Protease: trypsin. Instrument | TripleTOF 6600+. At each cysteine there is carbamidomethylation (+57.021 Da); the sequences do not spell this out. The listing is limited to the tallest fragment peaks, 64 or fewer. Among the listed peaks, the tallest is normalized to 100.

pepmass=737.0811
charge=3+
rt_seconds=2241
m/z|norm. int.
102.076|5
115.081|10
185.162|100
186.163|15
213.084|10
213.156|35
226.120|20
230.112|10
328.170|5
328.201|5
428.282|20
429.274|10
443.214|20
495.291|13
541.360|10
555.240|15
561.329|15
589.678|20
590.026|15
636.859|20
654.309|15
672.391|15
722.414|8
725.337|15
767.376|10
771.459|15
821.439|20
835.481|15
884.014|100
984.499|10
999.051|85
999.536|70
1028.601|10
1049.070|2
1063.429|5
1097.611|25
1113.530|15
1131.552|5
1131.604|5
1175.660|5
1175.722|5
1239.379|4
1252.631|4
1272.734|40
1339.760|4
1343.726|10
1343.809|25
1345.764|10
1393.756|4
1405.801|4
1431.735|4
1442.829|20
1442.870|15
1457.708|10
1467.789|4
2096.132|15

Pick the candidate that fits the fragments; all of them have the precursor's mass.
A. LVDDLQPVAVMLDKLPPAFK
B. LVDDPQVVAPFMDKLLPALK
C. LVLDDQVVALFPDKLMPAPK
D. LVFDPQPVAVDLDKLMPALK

B, which is LVDDPQVVAPFMDKLLPALK.

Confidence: 99%
Peaks accounted for: a2+ = 185.16; int DP = 213.08; b2+ = 213.16; int PQ = 226.12; y4+ = 428.28; b4+ = 443.21; int PQVVA = 495.29; y12++ = 672.39; y14++ = 771.46; y15++ = 835.48; y16++ = 884.01; y18++ = 999.05; y9+ = 1028.60; y11+ = 1272.73; y13+ = 1442.83; y19+ = 2096.13